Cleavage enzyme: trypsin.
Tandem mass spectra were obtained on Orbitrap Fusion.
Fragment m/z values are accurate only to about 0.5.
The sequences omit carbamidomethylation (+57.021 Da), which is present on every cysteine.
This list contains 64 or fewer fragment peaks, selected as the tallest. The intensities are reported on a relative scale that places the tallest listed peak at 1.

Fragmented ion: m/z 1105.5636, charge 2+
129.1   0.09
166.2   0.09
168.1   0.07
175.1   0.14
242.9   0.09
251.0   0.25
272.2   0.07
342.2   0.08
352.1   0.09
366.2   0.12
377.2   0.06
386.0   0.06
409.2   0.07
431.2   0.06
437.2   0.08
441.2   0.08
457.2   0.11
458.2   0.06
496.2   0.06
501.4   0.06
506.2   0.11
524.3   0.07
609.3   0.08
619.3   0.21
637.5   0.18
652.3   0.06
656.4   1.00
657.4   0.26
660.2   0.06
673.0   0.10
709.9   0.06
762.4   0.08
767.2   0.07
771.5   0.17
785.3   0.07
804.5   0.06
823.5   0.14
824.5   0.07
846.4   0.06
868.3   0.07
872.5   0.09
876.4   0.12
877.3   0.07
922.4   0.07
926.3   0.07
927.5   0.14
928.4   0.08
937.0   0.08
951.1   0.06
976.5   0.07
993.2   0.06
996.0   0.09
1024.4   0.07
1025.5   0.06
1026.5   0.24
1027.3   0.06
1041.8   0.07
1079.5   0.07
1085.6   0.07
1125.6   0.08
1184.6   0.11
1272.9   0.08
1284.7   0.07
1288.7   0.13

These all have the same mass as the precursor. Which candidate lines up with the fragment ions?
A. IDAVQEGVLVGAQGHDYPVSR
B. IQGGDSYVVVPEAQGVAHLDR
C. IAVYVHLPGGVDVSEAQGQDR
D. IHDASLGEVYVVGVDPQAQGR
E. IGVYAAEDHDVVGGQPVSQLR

Candidate D, IHDASLGEVYVVGVDPQAQGR.

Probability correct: 0.99
Fragment ions:
175.1 y1
342.2 y3-H2O
366.2 b3
409.2 a4
431.2 y4
437.2 b4
496.2 a5
506.2 b5-H2O
524.3 b5
609.3 a6
619.3 b6-H2O
637.5 b6
656.4 y6
657.4 y6 isotope
771.5 y7
823.5 b8
824.5 b8 isotope
922.4 b9
927.5 y9
928.4 y9 isotope
1026.5 y10
1085.6 b10
1125.6 y11
1184.6 b11
1288.7 y12